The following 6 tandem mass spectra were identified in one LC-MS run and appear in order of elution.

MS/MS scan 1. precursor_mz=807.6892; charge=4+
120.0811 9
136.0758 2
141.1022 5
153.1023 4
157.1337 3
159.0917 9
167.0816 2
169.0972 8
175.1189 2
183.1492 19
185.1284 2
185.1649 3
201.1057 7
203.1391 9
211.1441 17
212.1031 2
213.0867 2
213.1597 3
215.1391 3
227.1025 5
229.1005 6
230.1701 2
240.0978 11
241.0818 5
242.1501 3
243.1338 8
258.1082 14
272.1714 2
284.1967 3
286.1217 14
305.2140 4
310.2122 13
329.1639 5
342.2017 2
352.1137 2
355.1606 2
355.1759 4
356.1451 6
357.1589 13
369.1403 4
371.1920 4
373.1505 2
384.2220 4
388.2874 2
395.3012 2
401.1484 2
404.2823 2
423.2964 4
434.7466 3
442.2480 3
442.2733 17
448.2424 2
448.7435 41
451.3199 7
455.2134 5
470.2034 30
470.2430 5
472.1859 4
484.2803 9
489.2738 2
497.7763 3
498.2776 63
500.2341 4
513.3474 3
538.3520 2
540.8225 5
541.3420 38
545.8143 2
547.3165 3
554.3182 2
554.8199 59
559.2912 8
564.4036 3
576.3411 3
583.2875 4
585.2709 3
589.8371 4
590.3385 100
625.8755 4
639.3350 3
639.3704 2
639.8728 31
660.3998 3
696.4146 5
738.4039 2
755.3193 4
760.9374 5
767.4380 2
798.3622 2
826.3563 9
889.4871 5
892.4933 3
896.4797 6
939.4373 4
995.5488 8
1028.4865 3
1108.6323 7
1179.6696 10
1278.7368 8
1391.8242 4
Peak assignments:
y2 203.1391
y6 559.2912
y10 1028.4865
b1 442.2733
b2 541.3420
b4 767.4380
b4^2 384.2220
b5 896.4797
b5^2 448.7435
b6 995.5488
b6^2 498.2776
b7 1108.6323
b7^2 554.8199
b8 1179.6696
b8^2 590.3385
b9 1278.7368
b9^2 639.8728
b10 1391.8242
b10^2 696.4146
b11^2 760.9374
b13^2 889.4871
y2-18 185.1284
b6-18^2 489.2738
b7-18^2 545.8143
a2 513.3474
PA-28 internal 141.1022
PA internal 169.0972
PI-28 internal 183.1492
VL-28 internal 185.1649
PM-28 internal 201.1057
PI internal 211.1441
DP internal 213.0867
VL internal 213.1597
LE-28 internal 215.1391
PE internal 227.1025
PM internal 229.1005
EQ-18 internal 240.0978
GAL internal 242.1501
LE internal 243.1338
EQ internal 258.1082
VLA internal 284.1967
PMG internal 286.1217
PIV internal 310.2122
EVL internal 342.2017
QEP internal 355.1606
PAW internal 355.1759
PEE internal 356.1451
PMGA internal 357.1589
LEQ internal 371.1920
AWD internal 373.1505
DPMG internal 401.1484
PIVL internal 423.2964
VPEE internal 455.2134
PAWD internal 470.2034
PMGAL internal 470.2430
LEQE internal 500.2341
PEEVLA internal 639.3350
immonium W 159.0917
intact tag 305.2140
Proposed peptide: [TMTpro]-HVPEEVLAVLEQEPIVLPAWDPMGALA
Conf.: near certain
Elemental formula: C143[13C]7H236N32[15N]2O42S | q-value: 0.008 | Protein match: Bleomycin hydrolase (Blmh, Q8R016) | Cleavage: one end was not made by the enzyme

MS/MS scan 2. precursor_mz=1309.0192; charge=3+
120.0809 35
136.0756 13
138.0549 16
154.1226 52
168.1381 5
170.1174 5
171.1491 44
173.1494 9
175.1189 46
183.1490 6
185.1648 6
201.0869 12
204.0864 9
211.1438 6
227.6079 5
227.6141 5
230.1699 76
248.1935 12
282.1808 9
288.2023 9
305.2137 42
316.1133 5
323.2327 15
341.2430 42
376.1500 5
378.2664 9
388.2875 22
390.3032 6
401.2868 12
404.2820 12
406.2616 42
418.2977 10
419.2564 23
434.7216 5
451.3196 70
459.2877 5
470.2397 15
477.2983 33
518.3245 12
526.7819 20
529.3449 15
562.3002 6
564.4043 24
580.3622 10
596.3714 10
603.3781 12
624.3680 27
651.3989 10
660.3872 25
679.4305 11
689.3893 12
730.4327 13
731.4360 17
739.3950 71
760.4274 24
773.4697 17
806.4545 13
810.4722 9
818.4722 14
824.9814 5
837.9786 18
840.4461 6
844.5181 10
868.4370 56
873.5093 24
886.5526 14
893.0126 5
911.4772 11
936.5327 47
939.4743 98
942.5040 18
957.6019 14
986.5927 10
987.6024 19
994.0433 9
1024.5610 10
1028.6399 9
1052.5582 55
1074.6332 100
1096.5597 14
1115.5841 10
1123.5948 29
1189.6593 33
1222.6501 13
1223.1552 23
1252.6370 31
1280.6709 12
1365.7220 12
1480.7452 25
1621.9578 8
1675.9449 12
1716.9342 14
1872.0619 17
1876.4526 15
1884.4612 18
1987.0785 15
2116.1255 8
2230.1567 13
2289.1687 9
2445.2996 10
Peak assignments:
y1 175.1189
y2 288.2023
y3 401.2868
y4 529.3449
y5 660.3872
y6 773.4697
y7 886.5526
y8 987.6024
y9 1074.6332
y10 1189.6593
y11 1621.9578
y12^2 893.0126
y13 1872.0619
y13^2 936.5327
y14 1987.0785
y14^2 994.0433
y15 2116.1255
y16 2230.1567
y16^2 1115.5841
y18^2 1222.6501
b1 406.2616
b2 477.2983
b3 624.3680
b4 739.3950
b5 868.4370
b6 939.4743
b7 1052.5582
b8 1123.5948
b9 1252.6370
b10 1365.7220
b11 1480.7452
b2-18 459.2877
a1 378.2664
a3 596.3714
a5 840.4461
a6 911.4772
a7 1024.5610
EA internal 201.0869
DEA internal 316.1133
immonium F 120.0809
immonium Y 136.0756
intact tag 305.2137
y18^2 13C 1223.1552
Proposed peptide: [TMTpro]-TAFDEAIAELDTLNEDSYK[TMTpro]DSTLIMQLLR selected as M+1
Conf.: near certain
Elemental formula: C160[13C]14H281N37[15N]4O58S | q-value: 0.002 | Protein match: 14-3-3 protein theta (Ywhaq, P68254)

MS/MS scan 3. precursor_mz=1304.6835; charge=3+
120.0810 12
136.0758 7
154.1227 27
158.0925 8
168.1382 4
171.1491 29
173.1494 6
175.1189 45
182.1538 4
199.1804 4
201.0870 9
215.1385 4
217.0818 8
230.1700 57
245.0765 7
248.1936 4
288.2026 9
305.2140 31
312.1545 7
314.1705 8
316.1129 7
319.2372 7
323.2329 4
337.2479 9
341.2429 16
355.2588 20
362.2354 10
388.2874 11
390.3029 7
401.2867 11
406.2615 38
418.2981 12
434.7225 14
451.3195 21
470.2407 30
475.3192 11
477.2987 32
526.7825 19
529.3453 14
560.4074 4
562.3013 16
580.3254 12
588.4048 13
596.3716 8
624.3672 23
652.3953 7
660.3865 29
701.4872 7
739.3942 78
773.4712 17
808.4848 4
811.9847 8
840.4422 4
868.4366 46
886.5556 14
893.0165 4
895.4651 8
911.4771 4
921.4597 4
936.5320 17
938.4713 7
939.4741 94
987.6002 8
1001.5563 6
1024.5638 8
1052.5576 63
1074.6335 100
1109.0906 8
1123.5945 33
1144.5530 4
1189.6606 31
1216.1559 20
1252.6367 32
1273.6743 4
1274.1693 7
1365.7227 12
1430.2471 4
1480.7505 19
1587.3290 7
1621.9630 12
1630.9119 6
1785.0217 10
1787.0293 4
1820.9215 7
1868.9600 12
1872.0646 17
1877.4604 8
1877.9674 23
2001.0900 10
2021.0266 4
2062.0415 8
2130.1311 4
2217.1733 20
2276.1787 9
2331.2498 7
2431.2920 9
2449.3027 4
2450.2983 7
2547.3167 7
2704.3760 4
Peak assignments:
y1 175.1189
y2 288.2026
y3 401.2867
y4 529.3453
y5 660.3865
y6 773.4712
y7 886.5556
y8 987.6002
y9 1074.6335
y10 1189.6606
y11 1621.9630
y12 1785.0217
y12^2 893.0165
y13 1872.0646
y13^2 936.5320
y14 2001.0900
y15 2130.1311
y16 2217.1733
y16^2 1109.0906
y18 2431.2920
y18^2 1216.1559
y19^2 1273.6743
y22^2 1430.2471
b1 406.2615
b2 477.2987
b3 624.3672
b4 739.3942
b5 868.4366
b6 939.4741
b7 1052.5576
b8 1123.5945
b9 1252.6367
b10 1365.7227
b11 1480.7505
b28^2 1868.9600
y1-17 158.0925
b6-18 921.4597
b19-18 2704.3760
a3 596.3716
a5 840.4422
a6 911.4771
a7 1024.5638
EA internal 201.0870
TL internal 215.1385
DT internal 217.0818
DE internal 245.0765
EAI internal 314.1705
DEA internal 316.1129
immonium F 120.0810
immonium Y 136.0758
intact tag 305.2140
y19^2 13C 1274.1693
Proposed peptide: [TMTpro]-TAFDEAIAELDTLSEESYK[TMTpro]DSTLIMQLLR selected as M+1
Conf.: near certain
Elemental formula: C160[13C]14H282N36[15N]4O58S | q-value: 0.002 | Protein match: 14-3-3 protein zeta/delta (Ywhaz, P63101)

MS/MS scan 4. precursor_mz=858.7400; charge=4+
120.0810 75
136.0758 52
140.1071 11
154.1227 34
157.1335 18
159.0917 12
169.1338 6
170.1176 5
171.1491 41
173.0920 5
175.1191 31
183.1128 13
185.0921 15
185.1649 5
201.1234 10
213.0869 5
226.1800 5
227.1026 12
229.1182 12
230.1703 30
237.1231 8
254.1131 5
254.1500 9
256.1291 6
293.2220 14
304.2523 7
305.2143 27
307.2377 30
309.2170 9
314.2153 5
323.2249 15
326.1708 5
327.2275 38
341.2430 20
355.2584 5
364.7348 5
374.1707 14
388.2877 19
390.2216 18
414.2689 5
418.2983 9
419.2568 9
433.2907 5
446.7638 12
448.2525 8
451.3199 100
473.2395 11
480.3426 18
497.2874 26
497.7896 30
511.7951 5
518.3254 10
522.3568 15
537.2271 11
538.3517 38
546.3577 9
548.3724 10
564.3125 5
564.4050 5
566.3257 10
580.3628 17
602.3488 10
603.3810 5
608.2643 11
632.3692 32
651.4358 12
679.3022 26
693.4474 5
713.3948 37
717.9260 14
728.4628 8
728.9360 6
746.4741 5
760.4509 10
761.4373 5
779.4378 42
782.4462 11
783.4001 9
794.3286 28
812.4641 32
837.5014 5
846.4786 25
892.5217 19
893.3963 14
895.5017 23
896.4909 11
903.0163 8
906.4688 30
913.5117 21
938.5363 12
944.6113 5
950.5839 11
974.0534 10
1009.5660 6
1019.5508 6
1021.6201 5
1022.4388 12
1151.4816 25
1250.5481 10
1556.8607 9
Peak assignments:
y1 451.3199
y2 580.3628
y3 693.4474
y6 950.5839
b2^2 433.2907
b7^2 717.9260
b8^2 782.4462
b9^2 846.4786
b10^2 903.0163
b11^2 938.5363
b12^2 974.0534
b3-18 944.6113
immonium F 120.0810
intact tag 305.2143
Proposed peptide: [TMTpro]-QK[TMTpro]PELTEEQLAAVTADFSGLLEK[TMTpro] selected as M+2
Conf.: near certain
Elemental formula: C135[13C]21H256N30[15N]6O48 | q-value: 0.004 | Protein match: Alpha-fetoprotein (Afp, P02772)

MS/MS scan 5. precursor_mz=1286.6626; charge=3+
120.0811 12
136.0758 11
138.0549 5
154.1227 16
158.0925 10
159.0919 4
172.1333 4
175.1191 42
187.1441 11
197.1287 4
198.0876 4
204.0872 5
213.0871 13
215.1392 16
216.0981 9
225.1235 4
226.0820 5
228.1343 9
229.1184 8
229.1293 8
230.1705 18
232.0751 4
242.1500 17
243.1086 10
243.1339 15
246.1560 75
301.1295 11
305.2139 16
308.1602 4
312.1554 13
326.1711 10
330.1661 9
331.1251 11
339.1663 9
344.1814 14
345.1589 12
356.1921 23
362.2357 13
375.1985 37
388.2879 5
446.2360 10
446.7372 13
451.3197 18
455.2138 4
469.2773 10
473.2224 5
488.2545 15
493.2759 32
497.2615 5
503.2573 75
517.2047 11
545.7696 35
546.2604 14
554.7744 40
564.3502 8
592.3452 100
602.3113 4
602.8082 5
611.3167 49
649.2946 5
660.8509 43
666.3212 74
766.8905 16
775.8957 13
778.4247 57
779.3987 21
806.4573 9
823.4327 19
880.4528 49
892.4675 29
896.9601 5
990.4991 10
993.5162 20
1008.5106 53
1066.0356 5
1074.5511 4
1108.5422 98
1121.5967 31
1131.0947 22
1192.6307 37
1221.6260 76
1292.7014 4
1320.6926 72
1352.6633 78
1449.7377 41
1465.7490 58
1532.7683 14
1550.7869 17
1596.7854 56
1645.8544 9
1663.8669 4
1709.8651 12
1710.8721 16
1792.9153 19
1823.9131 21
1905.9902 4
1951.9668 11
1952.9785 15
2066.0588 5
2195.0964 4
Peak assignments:
y1 175.1191
y2 246.1560
y3 375.1985
y4 446.2360
y5 503.2573
y6 666.3212
y7 779.3987
y8 880.4528
y9 1008.5106
y10 1121.5967
y11 1192.6307
y12 1352.6633
y13 1465.7490
y14 1596.7854
y15 1709.8651
y16 1823.9131
y17 1951.9668
b1 362.2357
b2 493.2759
b3 592.3452
b4 778.4247
b5 892.4675
b6 993.5162
b7 1108.5422
b8 1221.6260
b9 1320.6926
b10 1449.7377
b11 1550.7869
b12 1663.8669
b13 1792.9153
b14 1905.9902
y1-17 158.0925
y2-17 229.1293
y6-17 649.2946
y9-18 990.4991
b11-18 1532.7683
b12-18 1645.8544
a3 564.3502
a9 1292.7014
TL-28 internal 187.1441
TL-18 internal 197.1287
NT-18 internal 198.0876
TL internal 215.1392
NT internal 216.0981
LE-18 internal 225.1235
NL internal 228.1343
DL internal 229.1184
C[Carbamidomethyl]A internal 232.0751
LQ internal 242.1500
QN internal 243.1086
LE internal 243.1339
WN internal 301.1295
TDL-18 internal 312.1554
ETL-18 internal 326.1711
TDL internal 330.1661
NTD internal 331.1251
ETL internal 344.1814
LC[Carbamidomethyl]A internal 345.1589
LQN internal 356.1921
LQNL internal 469.2773
ETLE internal 473.2224
WNTD internal 517.2047
immonium Y 136.0758
immonium W 159.0919
intact tag 305.2139
y15 13C 1710.8721
y17 13C 1952.9785
Proposed peptide: [TMTpro]-GMVWNTDLVETLELQNLMLC[Carbamidomethyl]ALQTIYGAEAR selected as M+1
Conf.: near certain
Elemental formula: C163[13C]7H275N41[15N]2O52S3 | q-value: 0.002 | Protein match: Succinate dehydrogenase [ubiquinone] flavoprotein subunit, mitochondrial (Sdha, Q8K2B3)

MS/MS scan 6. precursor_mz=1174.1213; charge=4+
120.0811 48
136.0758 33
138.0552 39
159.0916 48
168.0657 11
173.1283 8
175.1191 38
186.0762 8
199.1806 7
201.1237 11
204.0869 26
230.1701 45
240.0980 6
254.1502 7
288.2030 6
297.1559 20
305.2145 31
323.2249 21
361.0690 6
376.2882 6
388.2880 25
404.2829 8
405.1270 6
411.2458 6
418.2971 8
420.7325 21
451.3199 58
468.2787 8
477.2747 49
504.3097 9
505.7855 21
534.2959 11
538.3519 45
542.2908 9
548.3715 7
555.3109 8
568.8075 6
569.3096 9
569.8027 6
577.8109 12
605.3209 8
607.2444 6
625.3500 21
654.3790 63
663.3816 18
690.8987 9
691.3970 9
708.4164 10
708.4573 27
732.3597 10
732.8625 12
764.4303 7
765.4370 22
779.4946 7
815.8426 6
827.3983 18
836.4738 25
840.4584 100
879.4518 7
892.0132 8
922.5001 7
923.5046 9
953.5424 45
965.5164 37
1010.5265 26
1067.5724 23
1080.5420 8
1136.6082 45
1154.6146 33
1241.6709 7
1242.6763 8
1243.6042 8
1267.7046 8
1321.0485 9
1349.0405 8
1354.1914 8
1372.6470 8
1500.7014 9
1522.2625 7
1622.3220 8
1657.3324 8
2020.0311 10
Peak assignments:
y1 175.1191
y3 411.2458
y6 708.4164
y7 765.4370
y8 836.4738
y9 965.5164
y10 1080.5420
y11 1243.6042
y12 1372.6470
y13 1500.7014
y15 2020.0311
y15^2 1010.5265
b1 468.2787
b2 555.3109
b3 654.3790
b4 840.4584
b5 953.5424
b8 1154.6146
b9 1267.7046
b8-18 1136.6082
SI-28 internal 173.1283
SI internal 201.1237
immonium F 120.0811
immonium Y 136.0758
immonium W 159.0916
intact tag 305.2145
Proposed peptide: [TMTpro]-YSVWIGGSILASLSTFQQMWISK[TMTpro]QEYDEAGPSIVHR selected as M+1
Conf.: very likely
Elemental formula: C202[13C]14H329N49[15N]4O61S | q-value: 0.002

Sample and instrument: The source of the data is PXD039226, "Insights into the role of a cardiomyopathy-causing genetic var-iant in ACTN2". Sample: Mus musculus. Experimental condition: strain: C57BL/6J; material: embryonic heart ventricle; time: embryonic day 15.5; multiplexed genotypes: wild type and homozygous Actn2 p.Met228Thr (6 each). The enzyme used for digestion was trypsin. The instrument was Q Exactive HF.